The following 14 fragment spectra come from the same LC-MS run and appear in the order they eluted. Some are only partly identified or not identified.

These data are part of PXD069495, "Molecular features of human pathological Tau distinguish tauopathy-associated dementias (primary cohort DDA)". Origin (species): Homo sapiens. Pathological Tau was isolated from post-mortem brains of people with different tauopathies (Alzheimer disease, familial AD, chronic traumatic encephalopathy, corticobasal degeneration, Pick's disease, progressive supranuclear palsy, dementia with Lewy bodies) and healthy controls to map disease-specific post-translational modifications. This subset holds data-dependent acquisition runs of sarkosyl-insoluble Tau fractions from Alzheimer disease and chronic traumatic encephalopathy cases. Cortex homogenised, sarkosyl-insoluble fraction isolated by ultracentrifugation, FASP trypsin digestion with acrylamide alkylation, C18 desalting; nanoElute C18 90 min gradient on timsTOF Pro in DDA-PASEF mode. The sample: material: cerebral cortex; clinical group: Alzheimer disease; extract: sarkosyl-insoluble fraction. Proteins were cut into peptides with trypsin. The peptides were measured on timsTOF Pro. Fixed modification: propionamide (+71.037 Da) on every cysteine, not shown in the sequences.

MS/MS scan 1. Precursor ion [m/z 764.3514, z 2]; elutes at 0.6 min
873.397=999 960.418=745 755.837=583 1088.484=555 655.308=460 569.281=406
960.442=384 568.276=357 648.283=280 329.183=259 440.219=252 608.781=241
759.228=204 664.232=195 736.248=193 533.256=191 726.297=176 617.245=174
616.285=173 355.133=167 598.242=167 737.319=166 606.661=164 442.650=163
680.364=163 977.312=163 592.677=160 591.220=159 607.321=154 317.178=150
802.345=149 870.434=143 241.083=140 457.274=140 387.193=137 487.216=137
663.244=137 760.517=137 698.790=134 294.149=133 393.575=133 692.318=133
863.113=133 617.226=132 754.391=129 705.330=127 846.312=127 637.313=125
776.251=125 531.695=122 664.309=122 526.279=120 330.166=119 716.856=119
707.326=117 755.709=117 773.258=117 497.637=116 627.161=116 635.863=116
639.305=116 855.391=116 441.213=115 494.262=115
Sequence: not identified

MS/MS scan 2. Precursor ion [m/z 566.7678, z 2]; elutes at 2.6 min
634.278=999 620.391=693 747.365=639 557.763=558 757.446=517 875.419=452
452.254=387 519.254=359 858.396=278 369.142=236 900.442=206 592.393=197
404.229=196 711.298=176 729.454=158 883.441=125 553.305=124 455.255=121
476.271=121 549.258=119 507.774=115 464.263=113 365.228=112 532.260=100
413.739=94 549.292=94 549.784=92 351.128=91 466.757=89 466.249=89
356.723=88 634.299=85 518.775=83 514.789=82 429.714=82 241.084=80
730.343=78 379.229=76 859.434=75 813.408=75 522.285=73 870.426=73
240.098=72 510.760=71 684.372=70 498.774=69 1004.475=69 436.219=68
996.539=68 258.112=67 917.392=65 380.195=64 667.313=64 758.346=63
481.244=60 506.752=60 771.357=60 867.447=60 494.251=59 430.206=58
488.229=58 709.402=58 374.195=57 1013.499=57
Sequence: QEQEEEGRK
ID confidence: 55%
Also possible: none of these (45%)
Fragment matches:
- 240.098: b2-H2O
- 241.084: b2-NH3
- 258.112: b2
- 369.142: b3-NH3
- 557.763: prec-H2O^2
- 730.343: y6-NH3
- 747.365: y6
- 858.396: y7-NH3
- 875.419: y7
- 1004.475: y8

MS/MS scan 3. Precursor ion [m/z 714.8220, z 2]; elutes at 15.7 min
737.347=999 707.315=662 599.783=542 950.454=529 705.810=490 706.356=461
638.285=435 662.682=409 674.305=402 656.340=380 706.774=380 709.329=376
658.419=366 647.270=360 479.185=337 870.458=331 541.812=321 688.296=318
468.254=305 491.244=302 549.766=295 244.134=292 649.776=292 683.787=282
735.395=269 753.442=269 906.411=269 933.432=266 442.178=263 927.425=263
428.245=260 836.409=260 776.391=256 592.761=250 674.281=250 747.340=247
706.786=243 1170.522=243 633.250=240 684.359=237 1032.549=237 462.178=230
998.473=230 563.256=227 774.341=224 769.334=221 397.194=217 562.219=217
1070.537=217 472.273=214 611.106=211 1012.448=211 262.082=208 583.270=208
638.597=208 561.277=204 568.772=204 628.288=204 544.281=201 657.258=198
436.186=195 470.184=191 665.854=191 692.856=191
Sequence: TETM(ox)NVVM(ox)ETNK
ID confidence: 99%
Calculated mass: 1427.6272 Da; Protein match: Nucleoprotein TPR (TPR, P12270); Order not shown by the fragments: T1-E2, T3-M4, E9-K12
Fragment matches:
- 479.185: b4
- 491.244: y4
- 599.783: y10^2
- 628.288: b6-CH4SO
- 638.285: y5
- 674.281: b6-H2O
- 705.810: prec-H2O^2
- 737.347: y6
- 774.341: b7-NH3
- 836.409: y7
- 933.432: y8-NH3
- 950.454: y8

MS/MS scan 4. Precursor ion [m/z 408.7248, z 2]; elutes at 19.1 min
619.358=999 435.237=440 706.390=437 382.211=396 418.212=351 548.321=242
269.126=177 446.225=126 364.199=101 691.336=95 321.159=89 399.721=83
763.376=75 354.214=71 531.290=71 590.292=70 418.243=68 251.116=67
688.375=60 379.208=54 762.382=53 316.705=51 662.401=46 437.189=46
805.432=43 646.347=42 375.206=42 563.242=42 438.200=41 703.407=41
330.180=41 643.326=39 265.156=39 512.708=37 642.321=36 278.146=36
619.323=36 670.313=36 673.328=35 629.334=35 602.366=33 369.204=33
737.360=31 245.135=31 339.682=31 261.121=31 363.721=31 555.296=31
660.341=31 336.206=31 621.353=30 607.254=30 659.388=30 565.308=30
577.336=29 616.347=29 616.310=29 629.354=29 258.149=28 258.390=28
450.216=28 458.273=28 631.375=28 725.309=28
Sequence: unassigned

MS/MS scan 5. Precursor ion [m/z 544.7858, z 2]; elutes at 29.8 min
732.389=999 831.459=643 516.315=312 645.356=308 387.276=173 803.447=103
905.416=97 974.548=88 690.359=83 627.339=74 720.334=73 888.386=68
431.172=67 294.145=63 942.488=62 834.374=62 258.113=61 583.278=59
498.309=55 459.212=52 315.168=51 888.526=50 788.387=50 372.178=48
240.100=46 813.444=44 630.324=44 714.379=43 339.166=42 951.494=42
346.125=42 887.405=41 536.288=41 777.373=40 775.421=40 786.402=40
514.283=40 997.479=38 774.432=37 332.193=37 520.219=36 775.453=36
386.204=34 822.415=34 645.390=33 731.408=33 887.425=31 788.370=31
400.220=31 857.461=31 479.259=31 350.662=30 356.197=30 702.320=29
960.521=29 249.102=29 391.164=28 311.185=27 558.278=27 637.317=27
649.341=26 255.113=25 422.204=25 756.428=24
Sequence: EQVSEELVR
ID confidence: 95%
Calculated mass: 1087.5510 Da; Protein match: Rab GTPase-binding effector protein 1 (RABEP1, Q15276); Order not shown by the fragments: E1-Q2, L7-R9
Fragment matches:
- 240.100: b2-H2O
- 258.113: b2
- 315.168: QVS internal
- 339.166: b3-H2O
- 346.125: SEE internal
- 372.178: EEL internal
- 387.276: y3
- 459.212: SEEL internal
- 498.309: y4-H2O
- 516.315: y4
- 645.356: y5
- 714.379: y6-H2O
- 732.389: y6
- 813.444: y7-H2O
- 831.459: y7
- 942.488: y8-NH3

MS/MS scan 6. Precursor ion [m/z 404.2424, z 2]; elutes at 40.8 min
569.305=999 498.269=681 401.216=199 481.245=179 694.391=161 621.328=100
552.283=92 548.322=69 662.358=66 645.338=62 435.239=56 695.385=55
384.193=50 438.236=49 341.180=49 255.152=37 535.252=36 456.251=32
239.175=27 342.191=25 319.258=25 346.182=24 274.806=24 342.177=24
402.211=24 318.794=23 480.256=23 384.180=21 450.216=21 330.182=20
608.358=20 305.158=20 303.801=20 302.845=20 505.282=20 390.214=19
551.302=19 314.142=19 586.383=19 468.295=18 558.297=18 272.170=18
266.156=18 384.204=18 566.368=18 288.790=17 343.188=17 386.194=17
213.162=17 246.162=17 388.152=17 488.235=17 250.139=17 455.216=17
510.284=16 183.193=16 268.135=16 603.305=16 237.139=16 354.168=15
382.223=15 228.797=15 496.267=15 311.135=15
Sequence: no confident match

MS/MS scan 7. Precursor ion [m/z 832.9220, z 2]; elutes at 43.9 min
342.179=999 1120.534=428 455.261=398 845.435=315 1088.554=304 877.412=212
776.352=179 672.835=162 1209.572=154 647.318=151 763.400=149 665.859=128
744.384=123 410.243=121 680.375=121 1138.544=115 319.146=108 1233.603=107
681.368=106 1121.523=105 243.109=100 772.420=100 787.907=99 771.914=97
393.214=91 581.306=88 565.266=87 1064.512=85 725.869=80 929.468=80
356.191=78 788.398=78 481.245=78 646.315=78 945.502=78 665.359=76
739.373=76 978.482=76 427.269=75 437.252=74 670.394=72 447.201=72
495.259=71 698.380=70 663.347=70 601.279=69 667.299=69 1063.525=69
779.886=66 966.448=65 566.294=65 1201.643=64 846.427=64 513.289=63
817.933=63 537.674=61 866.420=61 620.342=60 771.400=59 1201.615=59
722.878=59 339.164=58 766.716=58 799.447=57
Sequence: no reliable match

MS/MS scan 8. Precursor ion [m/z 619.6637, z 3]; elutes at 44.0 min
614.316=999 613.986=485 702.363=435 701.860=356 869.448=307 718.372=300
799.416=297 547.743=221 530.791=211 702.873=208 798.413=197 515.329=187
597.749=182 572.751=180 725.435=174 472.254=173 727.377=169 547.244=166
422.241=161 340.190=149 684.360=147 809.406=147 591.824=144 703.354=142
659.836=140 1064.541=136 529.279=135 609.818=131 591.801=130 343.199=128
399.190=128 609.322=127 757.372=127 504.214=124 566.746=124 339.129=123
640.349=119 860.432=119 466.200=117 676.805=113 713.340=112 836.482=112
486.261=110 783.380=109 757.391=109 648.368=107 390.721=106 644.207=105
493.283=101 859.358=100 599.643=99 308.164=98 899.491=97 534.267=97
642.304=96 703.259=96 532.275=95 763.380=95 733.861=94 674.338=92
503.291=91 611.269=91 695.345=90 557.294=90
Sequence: none found

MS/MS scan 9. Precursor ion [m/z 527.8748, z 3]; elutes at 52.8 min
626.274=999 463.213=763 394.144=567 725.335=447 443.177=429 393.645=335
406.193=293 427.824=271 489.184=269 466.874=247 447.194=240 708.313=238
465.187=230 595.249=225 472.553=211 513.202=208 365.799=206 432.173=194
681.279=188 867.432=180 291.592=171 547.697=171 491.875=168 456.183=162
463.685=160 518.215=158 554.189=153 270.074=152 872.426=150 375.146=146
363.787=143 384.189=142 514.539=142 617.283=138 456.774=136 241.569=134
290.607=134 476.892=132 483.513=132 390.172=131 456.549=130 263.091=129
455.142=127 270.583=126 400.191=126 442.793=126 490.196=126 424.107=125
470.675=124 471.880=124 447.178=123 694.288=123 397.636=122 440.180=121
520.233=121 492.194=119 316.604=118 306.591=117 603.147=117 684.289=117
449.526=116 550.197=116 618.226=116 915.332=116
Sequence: unknown

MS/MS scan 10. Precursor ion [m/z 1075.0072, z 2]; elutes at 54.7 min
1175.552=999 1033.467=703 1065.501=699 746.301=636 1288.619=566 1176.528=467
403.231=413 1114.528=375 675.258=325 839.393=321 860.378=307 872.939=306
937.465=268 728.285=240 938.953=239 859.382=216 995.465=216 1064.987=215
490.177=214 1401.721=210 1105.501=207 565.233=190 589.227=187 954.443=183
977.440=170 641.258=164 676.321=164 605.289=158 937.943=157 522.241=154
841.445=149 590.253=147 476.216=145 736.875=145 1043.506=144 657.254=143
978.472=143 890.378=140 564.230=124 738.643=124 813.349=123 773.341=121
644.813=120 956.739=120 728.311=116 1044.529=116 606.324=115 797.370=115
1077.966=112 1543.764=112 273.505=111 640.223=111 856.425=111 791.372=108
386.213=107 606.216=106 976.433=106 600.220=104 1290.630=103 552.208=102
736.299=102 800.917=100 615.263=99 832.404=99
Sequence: unidentified
Seems to contain ions of: SADESGQALLAAGHYASDEVR, charge 2, m/z 1074.00; its peaks: y3 403.231, b5 490.177, y5 605.289, b7 675.258, y6 676.321, y7 839.393, b9 859.382, y9 1033.467, b11 1043.506, y13 1401.721

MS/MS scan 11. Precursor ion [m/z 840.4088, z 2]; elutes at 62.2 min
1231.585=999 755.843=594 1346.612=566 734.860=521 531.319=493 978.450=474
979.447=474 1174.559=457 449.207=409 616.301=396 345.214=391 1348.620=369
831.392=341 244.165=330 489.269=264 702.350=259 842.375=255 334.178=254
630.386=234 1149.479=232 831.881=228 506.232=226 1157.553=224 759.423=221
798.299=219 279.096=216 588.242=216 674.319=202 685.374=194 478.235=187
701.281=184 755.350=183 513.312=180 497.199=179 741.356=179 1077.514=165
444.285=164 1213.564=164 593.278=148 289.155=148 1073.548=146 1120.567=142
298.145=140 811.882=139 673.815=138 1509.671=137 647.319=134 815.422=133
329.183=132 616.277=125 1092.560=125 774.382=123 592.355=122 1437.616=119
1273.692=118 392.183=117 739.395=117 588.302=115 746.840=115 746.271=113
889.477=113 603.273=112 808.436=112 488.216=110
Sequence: no confident match

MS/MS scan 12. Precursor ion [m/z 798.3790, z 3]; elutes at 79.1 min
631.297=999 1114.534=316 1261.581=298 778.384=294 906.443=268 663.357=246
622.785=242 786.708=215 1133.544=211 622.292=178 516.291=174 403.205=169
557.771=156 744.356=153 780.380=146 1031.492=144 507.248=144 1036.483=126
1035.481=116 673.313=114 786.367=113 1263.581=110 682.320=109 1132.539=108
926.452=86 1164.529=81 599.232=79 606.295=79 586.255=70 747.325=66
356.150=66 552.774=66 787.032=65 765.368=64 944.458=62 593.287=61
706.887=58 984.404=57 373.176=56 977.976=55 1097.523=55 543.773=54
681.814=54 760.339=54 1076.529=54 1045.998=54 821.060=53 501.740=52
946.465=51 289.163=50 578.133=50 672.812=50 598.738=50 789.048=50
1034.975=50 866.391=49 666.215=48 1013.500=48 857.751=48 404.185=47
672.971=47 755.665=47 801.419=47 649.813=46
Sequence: MYGAHLASISTPEEQDFINNR
ID confidence: 99%
Calculated mass: 2392.1118 Da; Protein match: Brevican core protein (BCAN, Q96GW7); Order not shown by the fragments: M1-L6, S8-I9, N20-R21
Fragment matches:
- 289.163: y2
- 403.205: y3
- 507.248: b10-H2O^2
- 516.291: y4
- 557.771: b11-H2O^2
- 599.232: PEEQD internal
- 606.295: b12-H2O^2
- 622.292: y10-H2O^2
- 622.785: y10-NH3^2
- 631.297: y10^2
- 663.357: y5
- 672.812: y11-H2O^2
- 673.313: b6
- 681.814: y11^2
- 744.356: b7
- 778.384: y6
- 906.443: y7
- 926.452: b9-H2O
- 944.458: b9
- 1013.500: b10-H2O
- 1031.492: b10
- 1035.481: y8
- 1036.483: y8 iso1
- 1114.534: b11-H2O
- 1132.539: b11
- 1164.529: y9
- 1261.581: y10

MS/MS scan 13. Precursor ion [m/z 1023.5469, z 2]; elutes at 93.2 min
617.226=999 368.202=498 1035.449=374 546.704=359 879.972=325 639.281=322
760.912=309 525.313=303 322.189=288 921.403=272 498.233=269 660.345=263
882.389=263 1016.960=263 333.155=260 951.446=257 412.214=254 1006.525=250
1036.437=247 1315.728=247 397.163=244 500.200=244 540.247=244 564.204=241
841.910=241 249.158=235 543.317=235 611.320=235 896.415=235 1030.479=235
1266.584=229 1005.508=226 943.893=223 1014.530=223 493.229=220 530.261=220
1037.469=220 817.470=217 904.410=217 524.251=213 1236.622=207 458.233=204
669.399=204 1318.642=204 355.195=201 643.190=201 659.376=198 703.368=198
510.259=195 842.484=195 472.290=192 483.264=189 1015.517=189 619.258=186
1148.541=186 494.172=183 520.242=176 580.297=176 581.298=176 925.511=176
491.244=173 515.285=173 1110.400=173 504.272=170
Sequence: unknown

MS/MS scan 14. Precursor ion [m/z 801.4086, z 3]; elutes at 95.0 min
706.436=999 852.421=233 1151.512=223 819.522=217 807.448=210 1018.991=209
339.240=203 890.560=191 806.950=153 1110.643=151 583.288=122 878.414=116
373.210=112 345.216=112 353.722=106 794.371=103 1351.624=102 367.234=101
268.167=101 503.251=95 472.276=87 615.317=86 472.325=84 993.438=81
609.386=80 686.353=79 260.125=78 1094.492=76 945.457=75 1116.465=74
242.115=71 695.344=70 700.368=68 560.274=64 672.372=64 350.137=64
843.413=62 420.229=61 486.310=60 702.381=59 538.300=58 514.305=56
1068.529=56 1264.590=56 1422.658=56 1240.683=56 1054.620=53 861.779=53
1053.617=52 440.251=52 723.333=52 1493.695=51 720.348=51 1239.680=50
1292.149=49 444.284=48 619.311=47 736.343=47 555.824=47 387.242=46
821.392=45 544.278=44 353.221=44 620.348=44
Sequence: no peptide assigned
Seems to contain ions of: GPLVFGEPIAASLGTDGTHYWSK, charge 3, m/z 801.74; its peaks: b3 268.167, b4 367.234, b5 514.305, y4 583.288, b7 700.368, y5 720.348, y6 821.392, y7 878.414, y8 993.438, y9 1094.492, y10 1151.512, y11 1264.590, y12 1351.624, y13 1422.658, y14 1493.695